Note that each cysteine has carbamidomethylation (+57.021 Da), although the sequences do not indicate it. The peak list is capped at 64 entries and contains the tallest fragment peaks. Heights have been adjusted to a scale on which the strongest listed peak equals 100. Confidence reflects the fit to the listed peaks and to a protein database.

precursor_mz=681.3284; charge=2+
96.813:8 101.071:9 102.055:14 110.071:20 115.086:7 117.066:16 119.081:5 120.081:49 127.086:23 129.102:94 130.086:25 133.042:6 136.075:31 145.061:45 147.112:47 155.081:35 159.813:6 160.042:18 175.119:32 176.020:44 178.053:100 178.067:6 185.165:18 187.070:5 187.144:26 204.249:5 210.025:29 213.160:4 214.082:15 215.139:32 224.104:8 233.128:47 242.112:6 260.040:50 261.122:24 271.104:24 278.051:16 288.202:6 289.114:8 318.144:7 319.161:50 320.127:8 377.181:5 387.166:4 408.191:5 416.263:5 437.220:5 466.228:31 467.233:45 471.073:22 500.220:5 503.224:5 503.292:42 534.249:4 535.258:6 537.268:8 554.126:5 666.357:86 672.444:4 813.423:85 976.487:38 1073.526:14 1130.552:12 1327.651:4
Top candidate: SGSGPYFYSQIR [0.99]
Modified residues: none
Precursor mass error: +0.8 ppm
Bonds covered: 10 of 11
From protein: Protocadherin Fat 2 (FAT2, Q9NYQ8)
Location: 337-348
Species: Homo sapiens
Neutral mass: 1360.642 Da
Interpreted peaks: 666.357: y5, 813.423: y6, 120.081: immonium F, 145.061: b2, 503.292: y4, 976.487: y7, 175.119: y1, 136.075: immonium Y, 271.104: b4-H2O, 117.066: a2, 214.082: b3-H2O, 1073.526: y8, 1130.552: y9, 101.071: immonium Q, 224.104: int. SGP-H2O, 289.114: b4, 537.268: y8++, 318.144: int. GPY, 288.202: y2, 242.112: int. SGP, 408.191: int. PYF, 416.263: y3

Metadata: The sample material stems from Homo sapiens. Recorded for this sample: material: cerebrospinal fluid. The enzyme used for digestion was trypsin. Measurements were performed with Q Exactive as the instrument. Fragment peaks have been charge-reduced to 1+ wherever their charge could be determined.